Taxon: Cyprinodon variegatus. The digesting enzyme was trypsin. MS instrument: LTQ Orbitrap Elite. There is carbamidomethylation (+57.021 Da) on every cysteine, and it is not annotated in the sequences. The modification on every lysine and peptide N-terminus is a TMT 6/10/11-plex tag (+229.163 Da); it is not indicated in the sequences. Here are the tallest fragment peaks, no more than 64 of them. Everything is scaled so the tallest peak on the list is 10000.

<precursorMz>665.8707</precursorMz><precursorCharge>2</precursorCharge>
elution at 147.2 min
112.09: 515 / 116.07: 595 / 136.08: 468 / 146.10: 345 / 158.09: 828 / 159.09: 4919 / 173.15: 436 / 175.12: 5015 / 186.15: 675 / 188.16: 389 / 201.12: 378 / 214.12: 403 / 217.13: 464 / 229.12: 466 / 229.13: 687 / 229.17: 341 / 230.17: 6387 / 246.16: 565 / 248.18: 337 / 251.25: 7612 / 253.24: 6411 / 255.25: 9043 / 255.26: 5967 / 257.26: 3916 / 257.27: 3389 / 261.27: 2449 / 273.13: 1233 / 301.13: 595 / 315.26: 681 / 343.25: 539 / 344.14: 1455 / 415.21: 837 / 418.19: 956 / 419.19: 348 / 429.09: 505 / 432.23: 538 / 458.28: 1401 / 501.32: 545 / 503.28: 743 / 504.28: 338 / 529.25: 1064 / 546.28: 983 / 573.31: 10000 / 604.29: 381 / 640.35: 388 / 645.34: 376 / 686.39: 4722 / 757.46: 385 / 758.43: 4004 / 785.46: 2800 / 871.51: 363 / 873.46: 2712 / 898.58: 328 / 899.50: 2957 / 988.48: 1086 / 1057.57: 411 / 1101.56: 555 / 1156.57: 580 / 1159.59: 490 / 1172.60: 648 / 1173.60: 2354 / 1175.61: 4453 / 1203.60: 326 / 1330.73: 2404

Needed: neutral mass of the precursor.
Applying (m/z − 1.00728) × 2 yields 1329.727 Da.

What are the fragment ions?
175.12 y1
246.16 y2
432.23 y3
546.28 y4
645.34 y5
758.43 y6
873.46 y7
988.48 y8
343.25 b1
458.28 b2
573.31 b3
686.39 b4
785.46 b5
899.50 b6
158.09 y1-17
229.13 y2-17
415.21 y3-17
529.25 y4-17
315.26 a1
757.46 a5
871.51 a6
1330.73 parent
344.14 internal DDI
112.09 immonium R-17
159.09 immonium W
230.17 cleaved tag

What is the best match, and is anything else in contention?
LDDIVNWAR
Est. probability: 0.99

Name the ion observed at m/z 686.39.
The identity of the m/z 686.39 peak is b4: the first 4 residues (LDDI), charge 1+.

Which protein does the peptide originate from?
NADH dehydrogenase [ubiquinone] iron-sulfur protein 7, mitochondrial (A0A3Q2DA44), residues 111 to 119 (shared; other genes: 1).

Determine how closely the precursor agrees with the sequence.
theoretical_mz=665.8695; error=+1.8 ppm.